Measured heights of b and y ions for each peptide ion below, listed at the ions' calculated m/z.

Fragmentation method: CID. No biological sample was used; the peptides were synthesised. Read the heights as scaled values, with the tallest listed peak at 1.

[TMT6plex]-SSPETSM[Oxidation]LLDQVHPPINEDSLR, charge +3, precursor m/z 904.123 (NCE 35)
    375.235 <0.200> y3
    490.262 <0.100> y4
    520.772 <0.500> y9^2+
    589.302 <0.250> y10^2+
    630.330 <0.050> b4
    702.865 <0.100> y12^2+
    731.377 <0.100> b5
    733.348 <0.150> y6
    760.379 <0.050> y13^2+
    816.921 <0.050> y14^2+
    818.409 <0.100> b6
    835.917 <0.800> b13^2+
    846.432 <0.050> y7
    873.463 <0.050> y15^2+
    943.484 <0.150> y8
    965.445 <0.050> b7
    989.511 <0.050> b16^2+
    990.496 <0.050> y17^2+
    1040.537 <1.000> y9
    1041.020 <0.700> y18^2+
    1078.529 <0.050> b8
    1111.054 <0.050> b18^2+
    1154.068 <0.050> y20^2+
    1168.568 <0.250> b19^2+
    1177.596 <0.250> y10
    1197.584 <0.050> y21^2+
    1268.626 <0.100> b21^2+
    1276.664 <0.100> y11
    1306.640 <0.100> b10
    1533.767 <0.150> b12

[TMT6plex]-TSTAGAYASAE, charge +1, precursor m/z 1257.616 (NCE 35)
    418.250 <0.040> b2
    519.298 <0.140> b3
    590.335 <0.240> b4
    647.356 <0.380> b5
    718.393 <0.820> b6
    881.457 <1.000> b7
    952.494 <0.950> b8
    1039.526 <0.720> b9
    1110.563 <0.400> b10

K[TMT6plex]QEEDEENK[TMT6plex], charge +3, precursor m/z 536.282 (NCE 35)
    243.666 <0.032> b2^2+
    245.663 <0.032> y2^2+
    308.187 <0.032> b3^2+
    310.184 <0.048> y3^2+
    372.708 <0.079> b4^2+
    374.706 <0.111> y4^2+
    376.276 <0.444> y1
    430.222 <0.270> b5^2+
    432.219 <0.143> y5^2+
    486.324 <0.365> b2
    490.319 <0.793> y2
    494.743 <0.762> b6^2+
    496.740 <0.222> y6^2+
    559.264 <1.000> b7^2+
    561.262 <0.095> y7^2+
    615.366 <0.095> b3
    616.286 <0.460> b8^2+
    619.361 <0.333> y3
    625.291 <0.063> y8^2+
    744.409 <0.143> b4
    748.404 <0.063> y4
    859.436 <0.095> b5
    863.431 <0.063> y5
    988.478 <0.048> b6

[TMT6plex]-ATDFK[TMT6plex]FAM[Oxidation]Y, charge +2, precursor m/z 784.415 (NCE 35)
    301.207 <0.080> b1
    329.117 <0.010> y2
    402.255 <0.050> b2
    511.308 <0.190> b5^2+
    517.282 <1.000> b3
    583.791 <0.020> y7^2+
    584.842 <0.210> b6^2+
    620.361 <0.550> b7^2+
    664.350 <0.050> b4
    693.878 <0.360> b8^2+
    904.480 <0.050> y5
    1021.608 <0.050> b5
    1051.548 <0.580> y6
    1166.575 <0.050> y7
    1168.677 <0.030> b6
    1239.714 <0.030> b7
    1267.623 <0.080> y8

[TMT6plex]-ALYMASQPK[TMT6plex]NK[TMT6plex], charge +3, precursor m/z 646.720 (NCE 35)
    301.207 <0.220> b1
    376.276 <0.260> y1
    414.291 <0.200> b2
    424.292 <0.040> y3^2+
    472.818 <1.000> y4^2+
    490.319 <0.160> y2
    536.848 <0.200> y5^2+
    577.355 <0.280> b3
    580.364 <0.360> y6^2+
    615.882 <0.420> y7^2+
    681.402 <0.300> y8^2+
    708.395 <0.240> b4
    724.920 <0.160> b9^2+
    762.934 <0.560> y9^2+
    779.432 <0.220> b5
    781.942 <0.160> b10^2+
    819.476 <0.380> y10^2+
    847.577 <0.060> y3
    866.464 <0.140> b6
    944.629 <0.360> y4
    994.523 <0.220> b7
    1159.720 <0.040> y6

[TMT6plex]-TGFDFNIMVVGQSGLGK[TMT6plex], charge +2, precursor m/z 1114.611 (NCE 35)
    376.276 <0.267> y1
    433.297 <0.133> y2
    546.381 <0.067> y3
    602.850 <0.067> y10^2+
    603.403 <0.133> y4
    650.335 <0.800> b4
    690.435 <0.333> y5
    789.947 <0.133> y13^2+
    797.403 <0.200> b5
    818.493 <0.133> y6
    875.515 <1.000> y7
    911.446 <0.467> b6
    920.995 <0.200> y15^2+
    974.583 <0.733> y8
    1024.530 <0.467> b7
    1073.652 <0.933> y9
    1155.571 <0.533> b8
    1204.692 <0.400> y10
    1254.639 <0.667> b9
    1317.776 <0.200> y11
    1353.707 <0.400> b10
    1431.819 <0.133> y12
    1538.787 <0.133> b12
    1578.888 <0.467> y13
    1693.914 <0.067> y14
    1795.925 <0.067> b15
    1852.947 <0.133> b16

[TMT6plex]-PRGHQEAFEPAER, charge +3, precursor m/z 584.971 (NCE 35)
    175.119 <0.087> y1
    375.199 <0.043> y3
    403.235 <0.087> b5^2+
    467.756 <0.261> b6^2+
    472.251 <0.435> y4
    474.725 <0.043> y8^2+
    483.324 <0.043> b2
    503.275 <0.217> b7^2+
    538.754 <0.130> y9^2+
    540.346 <0.217> b3
    576.809 <1.000> b8^2+
    601.294 <0.043> y5
    641.331 <0.522> b9^2+
    677.404 <0.087> b4
    689.857 <0.087> b10^2+
    725.375 <0.130> b11^2+
    748.362 <0.130> y6
    789.897 <0.478> b12^2+
    819.400 <0.087> y7

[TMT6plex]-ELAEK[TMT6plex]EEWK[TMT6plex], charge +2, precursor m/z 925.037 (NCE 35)
    359.213 <0.350> b1
    376.276 <0.380> y1
    472.297 <0.300> b2
    515.321 <0.070> b5^2+
    543.334 <0.300> b3
    562.355 <1.000> y2
    579.842 <0.150> b6^2+
    589.353 <0.590> y5^2+
    644.363 <0.410> b7^2+
    653.874 <0.110> y6^2+
    672.377 <0.440> b4
    689.393 <0.270> y7^2+
    691.398 <0.490> y3
    737.403 <0.190> b8^2+
    745.935 <0.860> y8^2+
    820.440 <0.420> y4
    1029.635 <0.360> b5
    1158.677 <0.650> b6
    1177.698 <0.580> y5
    1287.720 <0.960> b7
    1306.741 <0.270> y6
    1377.778 <0.410> y7
    1473.799 <0.330> b8
    1490.862 <0.300> y8

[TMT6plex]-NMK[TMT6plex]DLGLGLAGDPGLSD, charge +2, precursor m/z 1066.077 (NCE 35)
    488.235 <0.120> y5
    644.378 <0.060> b8^2+
    700.920 <0.050> b9^2+
    731.321 <0.020> y8
    736.439 <0.080> b10^2+
    764.950 <0.030> b11^2+
    822.463 <1.000> b12^2+
    828.954 <0.020> y15^2+
    832.512 <0.020> b3
    870.990 <0.010> b13^2+
    894.474 <0.010> y16^2+
    899.500 <0.060> b14^2+
    901.426 <0.020> y10
    947.538 <0.140> b4
    956.042 <0.090> b15^2+
    999.558 <0.070> b16^2+
    1014.510 <0.020> y11
    1117.644 <0.020> b6
    1184.616 <0.030> y13
    1230.728 <0.030> b7
    1287.750 <0.020> b8
    1400.834 <0.030> b9
    1471.871 <0.030> b10
    1643.919 <0.150> b12

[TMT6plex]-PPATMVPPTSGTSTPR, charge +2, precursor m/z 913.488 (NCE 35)
    495.313 <0.061> b3
    596.361 <0.121> b4
    618.321 <0.061> y6
    705.353 <0.030> y7
    727.401 <0.545> b5
    826.469 <0.939> b6
    903.453 <0.061> y9
    1000.506 <1.000> y10
    1099.574 <0.182> y11
    1230.615 <0.121> y12
    1331.662 <0.091> y13
    1402.699 <0.030> y14
    1499.752 <0.212> y15
    1554.803 <0.030> b14
    1651.856 <0.030> b15

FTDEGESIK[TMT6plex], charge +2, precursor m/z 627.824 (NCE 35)
    249.123 <0.030> b2
    364.150 <0.050> b3
    376.276 <1.000> y1
    446.253 <0.020> y6^2+
    489.360 <0.310> y2
    493.193 <0.130> b4
    503.766 <0.090> y7^2+
    550.214 <0.090> b5
    554.290 <0.040> y8^2+
    576.392 <0.620> y3
    679.257 <0.180> b6
    705.434 <0.120> y4
    762.456 <0.310> y5
    766.289 <0.090> b7
    879.373 <0.230> b8
    891.498 <0.070> y6
    1006.525 <0.080> y7